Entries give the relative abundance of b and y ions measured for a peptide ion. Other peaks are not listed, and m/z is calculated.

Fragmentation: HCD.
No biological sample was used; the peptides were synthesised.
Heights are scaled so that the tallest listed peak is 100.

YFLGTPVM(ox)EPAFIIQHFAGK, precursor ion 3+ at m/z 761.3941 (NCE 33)
147.11	54	y1
204.13	16	y2
275.17	16	y3
311.14	100	b2
400.72	4	y7 2+
422.24	22	y4
424.22	8	b3
559.30	34	y5
614.85	17	y11 2+
679.37	5	y12 2+
687.36	29	y6
752.88	12	y13 2+
800.44	38	y7
802.42	6	y14 2+
850.95	45	y15 2+
901.47	10	y16 2+
913.53	16	y8
1060.59	19	y9
1131.63	14	y10
1228.68	97	y11
1357.73	29	y12
1504.76	12	y13

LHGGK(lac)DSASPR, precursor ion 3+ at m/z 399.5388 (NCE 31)
136.59	3	y2 2+
175.12	32	y1
180.11	5	y3 2+
215.62	1	y4 2+
251.15	45	b2
259.14	2	y5 2+
272.17	33	y2
283.16	10	b5 2+
340.67	16	b6 2+
359.20	100	y3
365.19	7	b4
384.19	14	b7 2+
416.71	1	y7 2+
419.71	2	b8 2+
430.24	60	y4
463.22	1	b9 2+
517.27	38	y5
542.26	3	y10 2+
565.31	24	b5
632.30	21	y6
680.34	11	b6
767.37	7	b7
832.42	1	y7
838.41	2	b8
889.44	1	y8
925.44	1	b9
946.46	1	y9

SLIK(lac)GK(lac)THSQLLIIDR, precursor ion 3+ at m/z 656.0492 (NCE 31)
175.12	44	y1
201.12	87	b2
258.66	2	y4 2+
290.15	11	y2
314.21	19	b3
403.23	19	y3
514.32	8	b4
516.31	11	y4
547.82	8	y9 2+
571.34	5	b5
598.34	10	y10 2+
629.40	19	y5
698.40	20	y11 2+
726.91	100	y12 2+
742.48	9	y6
782.46	8	b13 2+
826.97	98	y13 2+
870.54	6	y7
883.51	63	y14 2+
957.57	20	y8
1009.57	1	b8
1094.63	12	y9
1195.68	9	y10
1395.80	1	y11
1452.82	4	y12

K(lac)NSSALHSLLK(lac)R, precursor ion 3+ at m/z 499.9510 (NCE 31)
175.12	77	y1
315.17	32	b2
344.72	2	y5 2+
375.24	16	y2
402.20	19	b3
405.71	17	b7 2+
413.25	67	y6 2+
449.22	14	b8 2+
469.79	6	y7 2+
488.32	28	y3
489.23	5	b4
505.31	6	y8 2+
548.83	17	y9 2+
560.27	7	b5
562.31	2	b10 2+
592.34	100	y10 2+
601.40	32	y4
649.36	68	y11 2+
673.35	2	b6
688.44	90	y5
810.41	1	b7
825.49	58	y6
938.58	3	y7
1009.62	1	y8
1096.65	1	y9

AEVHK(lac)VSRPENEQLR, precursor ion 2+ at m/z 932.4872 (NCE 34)
175.12	100	y1
201.09	17	b2
288.20	8	y2
300.16	7	b3
416.26	44	y3
437.21	61	b4
545.30	9	y4
637.33	73	b5
659.35	45	y5
660.34	12	b11 2+
714.38	10	y11 2+
724.86	9	b12 2+
736.40	37	b6
782.91	12	y12 2+
788.39	5	y6
788.89	15	b13 2+
823.43	12	b7
832.45	96	y13 2+
845.43	7	b14 2+
885.44	87	y7
896.97	4	y14 2+
979.53	39	b8
1128.58	6	y9
1205.63	23	b10
1227.64	7	y10
1319.67	6	b11
1448.71	28	b12
1576.77	8	b13
1689.86	16	b14

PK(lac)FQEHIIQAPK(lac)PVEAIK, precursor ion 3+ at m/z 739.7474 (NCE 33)
147.11	14	y1
260.20	5	y2
298.18	29	b2
331.23	6	y3
420.21	100	b6 2+
445.24	3	b3
460.28	6	y4
476.75	37	b7 2+
477.29	19	y8 2+
512.81	3	y9 2+
533.29	13	b8 2+
573.30	4	b4
597.32	22	b9 2+
632.84	10	b10 2+
656.40	43	y6
681.36	1	b11 2+
702.35	22	b5
781.42	5	b12 2+
839.40	32	b6
856.51	5	y7
879.48	3	b14 2+
952.49	13	b7
953.57	46	y8
960.53	4	y16 2+
1024.60	21	y9
1060.59	3	y17 2+
1065.57	10	b8
1152.66	10	y10
1193.63	11	b9
1264.67	12	b10
1265.75	10	y11
1361.72	1	b11
1561.84	3	b12

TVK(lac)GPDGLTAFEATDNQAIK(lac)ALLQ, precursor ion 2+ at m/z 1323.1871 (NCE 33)
147.08	100	y1
201.12	10	b2
260.16	89	y2
373.24	20	y3
401.24	53	b3
444.28	17	y4
458.26	16	b4
644.40	21	y5
644.82	3	b12 2+
670.34	9	b6
680.34	3	b13 2+
727.36	6	b7
730.87	3	b14 2+
757.48	2	y6
840.45	36	b8
845.40	34	b16 2+
909.43	22	b17 2+
941.49	28	b9
944.95	33	b18 2+
1012.53	28	b10
1159.60	29	b11
1288.64	21	b12
1359.68	14	b13
1460.73	4	b14
1575.75	9	b15
1689.80	9	b16
1817.86	3	b17
1888.89	4	b18